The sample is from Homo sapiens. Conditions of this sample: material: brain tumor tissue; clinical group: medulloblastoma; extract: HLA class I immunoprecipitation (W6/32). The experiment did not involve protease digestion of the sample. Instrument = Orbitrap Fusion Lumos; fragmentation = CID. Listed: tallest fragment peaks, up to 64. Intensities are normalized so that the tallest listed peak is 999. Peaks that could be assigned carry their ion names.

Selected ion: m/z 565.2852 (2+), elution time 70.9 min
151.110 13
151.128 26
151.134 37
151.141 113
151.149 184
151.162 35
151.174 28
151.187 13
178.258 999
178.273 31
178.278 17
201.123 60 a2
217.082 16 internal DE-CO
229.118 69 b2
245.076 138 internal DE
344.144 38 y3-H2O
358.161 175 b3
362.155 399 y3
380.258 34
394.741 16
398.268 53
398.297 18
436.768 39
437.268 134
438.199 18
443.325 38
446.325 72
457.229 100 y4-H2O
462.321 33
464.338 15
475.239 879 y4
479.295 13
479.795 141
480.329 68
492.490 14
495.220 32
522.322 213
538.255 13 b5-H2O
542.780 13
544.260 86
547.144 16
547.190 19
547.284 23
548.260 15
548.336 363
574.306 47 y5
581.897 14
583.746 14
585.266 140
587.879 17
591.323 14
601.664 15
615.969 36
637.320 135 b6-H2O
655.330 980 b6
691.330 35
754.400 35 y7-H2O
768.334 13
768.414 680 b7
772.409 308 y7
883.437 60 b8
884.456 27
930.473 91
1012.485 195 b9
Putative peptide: DLEPTVIDEV 99%
Modified residues: none
Elemental formula: C49H80N10O20
Error: +0.7 ppm
Bond coverage: 7 of 9